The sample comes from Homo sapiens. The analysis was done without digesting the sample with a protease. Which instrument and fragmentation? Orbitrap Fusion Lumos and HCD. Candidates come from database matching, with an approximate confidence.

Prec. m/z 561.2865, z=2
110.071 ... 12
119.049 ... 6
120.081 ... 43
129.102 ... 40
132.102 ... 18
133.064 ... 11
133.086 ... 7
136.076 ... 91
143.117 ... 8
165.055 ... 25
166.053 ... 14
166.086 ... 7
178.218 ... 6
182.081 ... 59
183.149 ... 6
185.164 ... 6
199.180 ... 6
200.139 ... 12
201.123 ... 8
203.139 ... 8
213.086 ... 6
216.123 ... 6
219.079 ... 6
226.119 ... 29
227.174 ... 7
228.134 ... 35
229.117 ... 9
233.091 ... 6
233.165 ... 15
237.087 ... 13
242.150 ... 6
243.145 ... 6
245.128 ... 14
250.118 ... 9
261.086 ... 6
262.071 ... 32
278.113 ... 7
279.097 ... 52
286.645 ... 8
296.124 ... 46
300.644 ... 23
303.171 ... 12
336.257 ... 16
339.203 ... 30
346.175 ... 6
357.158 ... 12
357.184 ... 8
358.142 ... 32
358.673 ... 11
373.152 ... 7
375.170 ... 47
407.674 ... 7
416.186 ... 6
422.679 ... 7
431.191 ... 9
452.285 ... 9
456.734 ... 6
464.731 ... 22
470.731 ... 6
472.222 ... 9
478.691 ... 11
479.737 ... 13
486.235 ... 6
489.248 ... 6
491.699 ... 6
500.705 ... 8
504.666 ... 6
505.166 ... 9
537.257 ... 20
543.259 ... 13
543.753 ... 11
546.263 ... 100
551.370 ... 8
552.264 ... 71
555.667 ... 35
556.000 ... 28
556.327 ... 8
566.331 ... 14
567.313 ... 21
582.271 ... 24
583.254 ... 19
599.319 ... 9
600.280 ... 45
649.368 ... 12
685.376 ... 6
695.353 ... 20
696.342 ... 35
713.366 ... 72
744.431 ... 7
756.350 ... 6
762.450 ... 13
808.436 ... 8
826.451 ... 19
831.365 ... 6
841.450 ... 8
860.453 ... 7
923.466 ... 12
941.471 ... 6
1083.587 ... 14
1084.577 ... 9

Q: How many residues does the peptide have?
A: The peptide has 9 residues.

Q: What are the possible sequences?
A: QVM[Oxidation]PQLLNY
Conf.: 99%

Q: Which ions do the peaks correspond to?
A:
  136.076 Imm-Y
  182.081 y1
  200.139 a2
  228.134 b2
  278.113 y2-H2O
  279.097 y2-NH3
  296.124 y2
  339.203 PQL internal
  357.158 b3-H2O
  358.142 b3-NH3
  373.152 M[Oxidation]PQ internal
  375.170 b3
  452.285 PQLL internal
  472.222 b4
  486.235 M[Oxidation]PQL internal
  566.331 PQLLN internal
  582.271 b5-H2O
  583.254 b5-NH3
  600.280 b5
  649.368 b6-CH4SO
  695.353 b6-H2O
  696.342 b6-NH3
  713.366 b6
  762.450 b7-CH4SO
  808.436 b7-H2O
  826.451 b7
  923.466 b8-NH3

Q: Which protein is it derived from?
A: Programmed cell death protein 2 (PDCD2, Q16342), residues 292 to 300.